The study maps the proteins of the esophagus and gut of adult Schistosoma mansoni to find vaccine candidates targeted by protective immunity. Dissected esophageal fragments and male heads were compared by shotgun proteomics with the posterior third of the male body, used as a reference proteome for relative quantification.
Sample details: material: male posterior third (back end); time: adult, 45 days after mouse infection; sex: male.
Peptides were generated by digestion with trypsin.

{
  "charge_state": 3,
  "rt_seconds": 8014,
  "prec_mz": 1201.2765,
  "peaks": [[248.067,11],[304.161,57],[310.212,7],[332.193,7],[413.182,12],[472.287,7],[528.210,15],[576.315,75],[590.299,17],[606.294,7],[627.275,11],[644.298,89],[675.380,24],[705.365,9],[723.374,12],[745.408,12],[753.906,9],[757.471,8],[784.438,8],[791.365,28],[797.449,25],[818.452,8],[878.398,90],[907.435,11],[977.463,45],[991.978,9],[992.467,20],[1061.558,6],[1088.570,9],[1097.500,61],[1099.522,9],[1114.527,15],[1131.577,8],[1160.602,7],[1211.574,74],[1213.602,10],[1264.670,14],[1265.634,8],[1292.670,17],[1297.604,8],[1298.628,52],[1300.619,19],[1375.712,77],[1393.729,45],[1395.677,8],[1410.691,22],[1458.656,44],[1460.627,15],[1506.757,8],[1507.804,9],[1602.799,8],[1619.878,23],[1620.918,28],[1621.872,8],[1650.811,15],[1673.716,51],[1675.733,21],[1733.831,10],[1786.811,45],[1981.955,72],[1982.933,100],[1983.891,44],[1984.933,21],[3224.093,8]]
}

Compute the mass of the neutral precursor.
Neutral mass = 3 × (m/z − 1.00728) = 3600.808 Da.

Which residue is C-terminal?
Arginine (R).

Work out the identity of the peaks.
internal SC(cam) = 248.067, y2 = 304.161, internal PVI = 310.212, b12(2+) = 590.299, y10(2+) = 606.294, y5-NH3 = 627.275, y5 = 644.298, b15(2+) = 753.906, b7 = 784.438, y6 = 791.365, y7 = 878.398, y8 = 977.463, y17(2+) = 991.978, y9-NH3 = 1097.500, y9 = 1114.527, y10 = 1211.574, b13 = 1292.670, y11 = 1298.628, b14-H2O = 1375.712, b14 = 1393.729, y12 = 1458.656, y28-H2O(2+) = 1506.757, b16 = 1619.878, y14 = 1673.716, y15 = 1786.811, y17 = 1982.933

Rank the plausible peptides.
KVSC(cam)PVIGGHSGITILPVISQC(cam)SPHVSFPQDER [confident, 99%]

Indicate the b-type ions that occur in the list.
b7, b12, b13, b14, b15 and b16.

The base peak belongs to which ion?
What appears at m/z 1982.933 is y17, namely the last 17 residues (PVISQCSPHVSFPQDER), charge 1+.